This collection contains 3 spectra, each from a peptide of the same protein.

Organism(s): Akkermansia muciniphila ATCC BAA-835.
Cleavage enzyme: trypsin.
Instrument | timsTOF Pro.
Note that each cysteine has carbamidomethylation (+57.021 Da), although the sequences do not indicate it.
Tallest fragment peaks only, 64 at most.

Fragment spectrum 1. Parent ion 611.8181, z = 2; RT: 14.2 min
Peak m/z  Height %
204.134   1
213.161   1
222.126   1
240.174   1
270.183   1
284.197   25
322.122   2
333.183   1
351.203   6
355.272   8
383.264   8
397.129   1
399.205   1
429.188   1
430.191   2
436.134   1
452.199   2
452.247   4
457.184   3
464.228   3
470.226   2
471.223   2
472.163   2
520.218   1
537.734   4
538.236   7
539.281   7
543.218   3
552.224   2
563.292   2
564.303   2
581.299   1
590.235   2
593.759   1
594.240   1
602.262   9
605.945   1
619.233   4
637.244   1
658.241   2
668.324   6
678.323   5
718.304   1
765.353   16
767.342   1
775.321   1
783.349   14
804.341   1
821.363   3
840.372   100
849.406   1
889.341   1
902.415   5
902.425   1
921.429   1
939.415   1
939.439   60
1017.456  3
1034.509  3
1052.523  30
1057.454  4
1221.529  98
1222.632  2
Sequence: AVIVGDESTFGK (confidence 0.99)
Explained peaks: 840.37: y8, 939.44: y9, 1052.52: y10, 284.20: b3, 783.35: y7, 355.27: a4, 383.26: b4, 539.28: y5, 351.20: y3, 668.32: y6, 452.25: y4, 1034.51: y10-18, 470.23: y9(2+), 1222.63: prec, 213.16: int. VI, 921.43: y9-18, 270.18: int. IVG, 204.13: y2

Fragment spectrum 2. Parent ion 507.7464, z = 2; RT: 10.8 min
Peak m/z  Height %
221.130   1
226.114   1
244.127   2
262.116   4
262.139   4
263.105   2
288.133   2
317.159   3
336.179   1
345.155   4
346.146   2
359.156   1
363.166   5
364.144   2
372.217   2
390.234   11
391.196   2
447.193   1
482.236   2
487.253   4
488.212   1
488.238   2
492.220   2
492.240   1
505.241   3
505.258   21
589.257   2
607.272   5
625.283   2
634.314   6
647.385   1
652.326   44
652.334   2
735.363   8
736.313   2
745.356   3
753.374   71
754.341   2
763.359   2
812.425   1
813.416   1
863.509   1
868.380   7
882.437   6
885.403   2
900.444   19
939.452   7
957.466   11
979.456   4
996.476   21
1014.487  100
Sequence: GGFTFDKDK (confidence 0.99)
Explained peaks: 1014.49: prec, 753.37: y6, 505.26: y4, 900.44: y7, 390.23: y3, 957.47: y8, 735.36: y6-18, 868.38: b8, 939.45: y8-18, 634.31: y5-18, 882.44: y7-18, 363.17: b4, 262.14: y2, 487.25: y4-18, 345.16: b4-18, 262.12: b3, 244.13: y2-18, 492.22: b5-18, 488.24: y4-17, 652.33: y5, 391.20: int. FDK, 492.24: int. TFDK, 359.16: int. DKD

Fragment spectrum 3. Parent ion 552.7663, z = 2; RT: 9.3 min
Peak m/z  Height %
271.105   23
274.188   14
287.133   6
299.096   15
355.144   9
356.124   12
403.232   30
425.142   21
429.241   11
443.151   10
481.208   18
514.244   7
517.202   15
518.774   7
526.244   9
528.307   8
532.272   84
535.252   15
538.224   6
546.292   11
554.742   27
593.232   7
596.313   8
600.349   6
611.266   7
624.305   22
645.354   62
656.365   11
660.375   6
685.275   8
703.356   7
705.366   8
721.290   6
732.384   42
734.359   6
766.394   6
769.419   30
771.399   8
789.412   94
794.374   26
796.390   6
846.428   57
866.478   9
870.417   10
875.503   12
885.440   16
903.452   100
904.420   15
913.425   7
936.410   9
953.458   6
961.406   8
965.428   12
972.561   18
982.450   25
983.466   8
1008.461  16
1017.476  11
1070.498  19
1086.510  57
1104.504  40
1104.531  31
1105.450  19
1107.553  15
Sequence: SNGGGSLEEVR (confidence 0.99)
Explained peaks: 903.45: y9, 789.41: y7, 532.27: y4, 645.35: y5, 846.43: y8, 732.38: y6, 1104.53: prec, 403.23: y3, 885.44: y9-18, 299.10: b4-17, 274.19: y2, 356.12: b5-17, 1017.48: y10, 443.15: b6-17, 771.40: y7-18, 685.28: b8-17

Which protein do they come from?
Carboxyl-terminal protease (Amuc_1631, B2UM07).

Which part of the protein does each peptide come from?
GGFTFDKDK (139-147), SNGGGSLEEVR (428-438), AVIVGDESTFGK (501-512).

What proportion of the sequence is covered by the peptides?
The coverage comes to 32 of 748 residues, or 4%.